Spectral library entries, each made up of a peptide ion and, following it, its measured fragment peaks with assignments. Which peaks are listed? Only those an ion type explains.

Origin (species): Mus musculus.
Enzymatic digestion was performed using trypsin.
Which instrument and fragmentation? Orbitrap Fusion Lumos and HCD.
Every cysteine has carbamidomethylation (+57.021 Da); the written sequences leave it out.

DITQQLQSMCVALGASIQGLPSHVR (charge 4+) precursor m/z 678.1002
mz:133.042 ab:14 id:imm. C(cam)
mz:175.118 ab:7 id:y(1)
mz:201.122 ab:49 id:a(2)
mz:216.098 ab:10 id:QS internal
mz:229.118 ab:19 id:b(2)
mz:230.113 ab:13 id:TQ internal
mz:242.149 ab:12 id:QL internal
mz:298.170 ab:8 id:y(5)^2
mz:311.171 ab:14 id:LQS-H2O internal
mz:329.182 ab:7 id:LQS internal
mz:331.143 ab:10 id:CVA internal
mz:358.173 ab:8 id:TQQ internal
mz:370.211 ab:6 id:QQL internal
mz:438.743 ab:10 id:y(8)-NH3^2
mz:447.250 ab:6 id:y(8)^2
mz:458.228 ab:6 id:b(4)
mz:471.256 ab:8 id:ITQQ internal
mz:547.308 ab:15 id:y(10)^2
mz:582.835 ab:8 id:y(11)^2
mz:586.281 ab:11 id:b(5)
mz:595.331 ab:100 id:y(5)
mz:599.317 ab:6 id:y(17)^3
mz:611.339 ab:38 id:y(12)^2
mz:667.883 ab:18 id:y(13)^2
mz:668.383 ab:21 id:y(13)^2 isotope
mz:699.369 ab:19 id:b(6)
mz:703.400 ab:27 id:y(14)^2
mz:703.903 ab:27 id:y(14)^2 isotope
mz:708.422 ab:15 id:y(6)
mz:752.932 ab:9 id:y(15)^2
mz:765.438 ab:64 id:y(7)
mz:827.424 ab:6 id:b(7)
mz:828.421 ab:6 id:b(7) isotope
mz:832.942 ab:15 id:y(16)^2
mz:876.461 ab:6 id:y(8)-NH3
mz:893.496 ab:54 id:y(8)
mz:896.456 ab:10 id:b(8)-H2O
mz:914.458 ab:8 id:b(8)
mz:1006.576 ab:12 id:y(9)
mz:1093.608 ab:15 id:y(10)
mz:1205.550 ab:6 id:b(10)
mz:1221.659 ab:18 id:y(12)
Probability: 99%

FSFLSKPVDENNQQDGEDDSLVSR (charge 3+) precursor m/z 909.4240
mz:120.080 ab:77 id:imm. F
mz:175.119 ab:15 id:y(1)
mz:207.113 ab:26 id:a(2)
mz:235.107 ab:34 id:b(2)
mz:262.151 ab:55 id:y(2)
mz:348.190 ab:14 id:SFL internal
mz:361.219 ab:29 id:y(3)
mz:364.167 ab:62 id:b(3)-H2O
mz:382.177 ab:32 id:b(3)
mz:495.265 ab:16 id:b(4)
mz:561.338 ab:47 id:y(5)
mz:665.797 ab:20 id:y(12)-H2O^2
mz:676.365 ab:33 id:y(6)
mz:710.375 ab:15 id:b(6)
mz:753.867 ab:18 id:b(13)^2
mz:791.397 ab:55 id:y(7)
mz:920.438 ab:20 id:y(8)
mz:977.460 ab:100 id:y(9)
mz:1000.425 ab:16 id:y(18)-NH3^2
mz:1008.955 ab:15 id:y(18)^2
mz:1074.479 ab:14 id:y(10)-H2O
mz:1092.492 ab:97 id:y(10)
mz:1107.996 ab:15 id:y(20)-NH3^2
mz:1203.515 ab:18 id:y(11)-NH3
mz:1220.550 ab:41 id:y(11)
Probability: 99%

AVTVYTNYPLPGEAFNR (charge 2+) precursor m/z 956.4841
mz:120.080 ab:5 id:imm. F
mz:136.075 ab:5 id:imm. Y
mz:143.117 ab:3 id:a(2)
mz:171.111 ab:10 id:b(2)
mz:173.128 ab:5 id:VT-CO internal
mz:175.119 ab:4 id:y(1)
mz:183.112 ab:3 id:VT-H2O internal
mz:201.123 ab:6 id:VT internal
mz:216.097 ab:4 id:TN internal
mz:254.149 ab:19 id:b(3)-H2O
mz:265.118 ab:3 id:YT internal
mz:272.159 ab:16 id:b(3)
mz:353.217 ab:16 id:b(4)-H2O
mz:371.228 ab:6 id:b(4)
mz:379.160 ab:6 id:YTN internal
mz:436.233 ab:4 id:y(3)
mz:507.267 ab:6 id:y(4)
mz:516.280 ab:4 id:b(5)-H2O
mz:617.325 ab:3 id:b(6)-H2O
mz:773.359 ab:4 id:y(7)-NH3
mz:790.383 ab:50 id:y(7)
mz:903.463 ab:3 id:y(8)
mz:912.449 ab:8 id:b(8)
mz:1000.520 ab:100 id:y(9)
mz:1163.577 ab:18 id:y(10)
mz:1277.621 ab:17 id:y(11)
mz:1361.673 ab:3 id:y(12)-NH3
mz:1378.682 ab:16 id:y(12)
mz:1541.753 ab:8 id:y(13)
mz:1542.748 ab:8 id:y(13) isotope
Probability: 99%

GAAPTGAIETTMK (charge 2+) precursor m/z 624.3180
mz:129.066 ab:28 id:b(2)
mz:129.102 ab:11 id:y(1)-H2O
mz:130.086 ab:5 id:y(1)-NH3
mz:141.102 ab:6 id:AP-CO internal
mz:147.112 ab:13 id:y(1)
mz:169.097 ab:6 id:AP internal
mz:171.112 ab:26 id:PT-CO internal
mz:199.107 ab:22 id:PT internal
mz:200.103 ab:15 id:b(3)
mz:238.119 ab:5 id:PTG-H2O internal
mz:256.130 ab:4 id:PTG internal
mz:270.144 ab:5 id:APT internal
mz:278.153 ab:7 id:y(2)
mz:327.166 ab:13 id:APTG internal
mz:379.202 ab:6 id:y(3)
mz:440.251 ab:4 id:PTGAI internal
mz:480.250 ab:13 id:y(4)
mz:515.763 ab:5 id:y(10)-H2O^2
mz:524.772 ab:100 id:y(10)^2
mz:560.291 ab:11 id:y(11)^2
mz:569.293 ab:5 id:PTGAIE internal
mz:591.283 ab:5 id:y(5)-H2O
mz:609.292 ab:22 id:y(5)
mz:615.317 ab:4 id:parent-H2O^2
mz:722.375 ab:24 id:y(6)
mz:793.418 ab:15 id:y(7)
mz:850.435 ab:76 id:y(8)
mz:933.470 ab:7 id:y(9)-H2O
mz:951.482 ab:67 id:y(9)
mz:1030.523 ab:6 id:y(10)-H2O
mz:1048.538 ab:51 id:y(10)
Probability: 99%